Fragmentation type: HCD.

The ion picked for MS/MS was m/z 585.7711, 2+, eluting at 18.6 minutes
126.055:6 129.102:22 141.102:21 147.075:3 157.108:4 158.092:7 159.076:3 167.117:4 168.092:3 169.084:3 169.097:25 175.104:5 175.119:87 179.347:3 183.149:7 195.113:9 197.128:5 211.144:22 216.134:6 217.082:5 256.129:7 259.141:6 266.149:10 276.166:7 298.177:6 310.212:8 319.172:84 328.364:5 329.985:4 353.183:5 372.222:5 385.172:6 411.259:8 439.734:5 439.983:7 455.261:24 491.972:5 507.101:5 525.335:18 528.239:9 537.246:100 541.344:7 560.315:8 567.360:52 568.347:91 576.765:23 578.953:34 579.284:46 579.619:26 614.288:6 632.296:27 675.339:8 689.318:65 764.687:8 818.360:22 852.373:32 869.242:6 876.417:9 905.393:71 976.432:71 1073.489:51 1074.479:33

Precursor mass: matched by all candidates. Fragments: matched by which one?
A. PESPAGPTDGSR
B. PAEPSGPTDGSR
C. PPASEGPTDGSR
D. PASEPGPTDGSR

The answer is C, PPASEGPTDGSR.

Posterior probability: 99%
Peak identities:
* 537.246 = y11^2+
* 175.119 = y1
* 319.172 = y3
* 976.432 = y10
* 905.393 = y9
* 689.318 = y7
* 1073.489 = y11
* 852.373 = b9
* 632.296 = y6
* 169.097 = int(PA)
* 576.765 = p-H2O^2+
* 818.360 = y8
* 141.102 = int(PA-CO)
* 266.149 = b3
* 195.113 = b2
* 528.239 = y11-H2O^2+
* 256.129 = int(PAS)
* 158.092 = y1-NH3
* 614.288 = y6-H2O
* 385.172 = int(PASE)
* 353.183 = b4
* 217.082 = int(SE)
* 157.108 = y1-H2O
* 167.117 = a2
* 159.076 = int(AS)